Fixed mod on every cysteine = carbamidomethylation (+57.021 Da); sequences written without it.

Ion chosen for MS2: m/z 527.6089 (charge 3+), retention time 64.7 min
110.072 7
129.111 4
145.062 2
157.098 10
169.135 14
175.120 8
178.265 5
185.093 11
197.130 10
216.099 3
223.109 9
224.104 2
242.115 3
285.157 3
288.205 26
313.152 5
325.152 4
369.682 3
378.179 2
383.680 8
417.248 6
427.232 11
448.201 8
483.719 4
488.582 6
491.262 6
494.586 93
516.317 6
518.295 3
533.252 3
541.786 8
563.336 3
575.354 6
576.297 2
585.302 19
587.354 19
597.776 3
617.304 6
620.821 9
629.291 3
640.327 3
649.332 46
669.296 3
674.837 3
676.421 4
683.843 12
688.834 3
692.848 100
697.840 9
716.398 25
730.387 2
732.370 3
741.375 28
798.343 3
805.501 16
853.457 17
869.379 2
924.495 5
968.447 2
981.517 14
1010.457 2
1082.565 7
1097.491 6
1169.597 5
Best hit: VPSGASTGAHEAVELR
Confidence in the match: 0.99
Chemical formula: C66H109N21O24
Calculated mass: 1579.7954 Da
Matched intensity: 81%
From protein: Enolase (eno, Q2K8W9)
Residues: 37-52
Species: Rhizobium etli
Peak assignments:
m/z 110.07: imm. H
m/z 145.06: internal-SG
m/z 157.10: internal-PS-CO
m/z 169.14: a2
m/z 175.12: y1
m/z 185.09: internal-PS
m/z 197.13: b2
m/z 216.10: internal-SGA
m/z 224.10: internal-PSG-H2O
m/z 242.12: internal-PSG
m/z 288.21: y2
m/z 313.15: internal-PSGA
m/z 417.25: y3
m/z 427.23: y7++
m/z 491.26: y9++
m/z 494.59: y15+++
m/z 516.32: y4
m/z 533.25: b12++
m/z 541.79: y10++
m/z 576.30: y11-H2O++
m/z 585.30: y11++
m/z 587.35: y5
m/z 620.82: y12++
m/z 640.33: y13-H2O++
m/z 649.33: y13++
m/z 683.84: y14-H2O++
m/z 692.85: y14++
m/z 716.40: y6
m/z 732.37: y15-H2O++
m/z 741.38: y15++
m/z 853.46: y7
m/z 924.50: y8
m/z 981.52: y9
m/z 1082.57: y10
m/z 1169.60: y11

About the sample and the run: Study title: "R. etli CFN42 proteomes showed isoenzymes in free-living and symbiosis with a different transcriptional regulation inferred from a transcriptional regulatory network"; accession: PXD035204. Organism: Rhizobium etli CFN 42. Cells lysed in urea/CHAPS, reduced, alkylated with IAA, ethanol-precipitated, lysines chemically acetylated, trypsin-digested, SDC removed; nano-LC-MS/MS on Orbitrap, MaxQuant label-free identification. Sample details: strain: CFN42; material: bacteroids from root nodules; setting: symbiosis with Phaseolus vulgaris; time: 18 days post-inoculation. Proteolytic enzyme: trypsin. These are HCD spectra acquired on LTQ.